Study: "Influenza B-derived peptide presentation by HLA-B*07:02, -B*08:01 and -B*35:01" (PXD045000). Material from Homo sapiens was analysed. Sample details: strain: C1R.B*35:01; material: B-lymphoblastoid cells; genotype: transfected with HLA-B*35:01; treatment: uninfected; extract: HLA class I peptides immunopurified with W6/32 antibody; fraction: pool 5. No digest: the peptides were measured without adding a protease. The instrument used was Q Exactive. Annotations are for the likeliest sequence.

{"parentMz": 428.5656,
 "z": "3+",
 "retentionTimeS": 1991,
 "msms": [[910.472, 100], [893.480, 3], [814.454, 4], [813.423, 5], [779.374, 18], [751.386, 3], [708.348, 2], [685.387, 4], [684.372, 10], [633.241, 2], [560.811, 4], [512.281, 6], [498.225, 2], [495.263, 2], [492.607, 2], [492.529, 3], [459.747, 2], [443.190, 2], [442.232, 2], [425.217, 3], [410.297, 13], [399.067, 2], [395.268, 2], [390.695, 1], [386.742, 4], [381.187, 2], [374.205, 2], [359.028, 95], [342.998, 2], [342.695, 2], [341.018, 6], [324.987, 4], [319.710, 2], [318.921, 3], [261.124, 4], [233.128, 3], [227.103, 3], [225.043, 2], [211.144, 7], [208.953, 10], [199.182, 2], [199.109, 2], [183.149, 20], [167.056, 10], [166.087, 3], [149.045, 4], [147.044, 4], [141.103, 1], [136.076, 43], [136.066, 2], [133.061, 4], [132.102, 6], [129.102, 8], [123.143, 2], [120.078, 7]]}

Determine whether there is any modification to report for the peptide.
No modifications to list.

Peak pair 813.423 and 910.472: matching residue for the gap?
Measured gap 97.049 versus residue mass 97.053: a match to proline (P).

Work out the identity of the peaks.
132.102 = y1 | 684.372 = y6 | 342.695 = y6++ | 813.423 = y7 | 910.472 = y8 | 512.281 = y9++ | 560.811 = y10++ | 261.124 = b2 | 374.205 = b3 | 893.480 = b7 | 233.128 = a2 | 136.076 = immonium Y

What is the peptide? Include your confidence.
YPLPEHRSTAL
Est. probability: 99%
Could also be: n/a

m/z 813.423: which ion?
The ion observed at m/z 813.423 is y7. It represents the last 7 residues (EHRSTAL), charge 1+.

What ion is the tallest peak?
m/z 910.472 corresponds to y8, i.e. the last 8 residues (PEHRSTAL), charge 1+.

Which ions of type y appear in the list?
y1, y6, y7, y8, y9 and y10.

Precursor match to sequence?
Calculated m/z: 428.5629; error: +6.2 ppm.